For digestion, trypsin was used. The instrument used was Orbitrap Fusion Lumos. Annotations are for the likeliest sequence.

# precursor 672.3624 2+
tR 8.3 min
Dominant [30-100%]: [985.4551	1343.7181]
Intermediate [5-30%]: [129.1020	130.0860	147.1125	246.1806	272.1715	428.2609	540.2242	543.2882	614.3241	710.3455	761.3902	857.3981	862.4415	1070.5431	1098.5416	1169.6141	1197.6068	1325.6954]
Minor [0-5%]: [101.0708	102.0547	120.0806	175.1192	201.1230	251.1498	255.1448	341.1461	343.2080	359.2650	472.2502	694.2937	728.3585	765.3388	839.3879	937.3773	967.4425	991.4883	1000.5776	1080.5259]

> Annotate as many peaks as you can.
147.1125 (y1 +K); 246.1806 (y2 +V); 359.2650 (y3 +I); 1000.5776 (y8); 728.3585 (b6); 857.3981 (b7 +E); 985.4551 (b8 +Q); 1098.5416 (b9 +I); 1197.6068 (b10 +V); 129.1020 (y1-H2O); 130.0860 (y1-NH3); 710.3455 (b6-H2O); 839.3879 (b7-H2O); 967.4425 (b8-H2O); 1080.5259 (b9-H2O); 102.0547 (a1); 201.1230 (a2); 1070.5431 (a9); 1169.6141 (a10); 1343.7181 (precursor); 101.0708 (immonium Q)

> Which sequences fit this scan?
EVDRDIEQIVK
Reliability: 99%
Other contenders: none found
Further peaks fit a co-eluting peptide: HLC[Carbamidomethyl]EPGADGSETFADGVPR, charge 3, m/z 672.30; its peaks: 175.1192 (y1); 251.1498 (b2); 272.1715 (y2); 428.2609 (y4); 540.2242 (b4); 543.2882 (y5); 614.3241 (y6); 694.2937 (b6); 761.3902 (y7); 765.3388 (b7); 862.4415 (y8); 937.3773 (b9); 991.4883 (y9)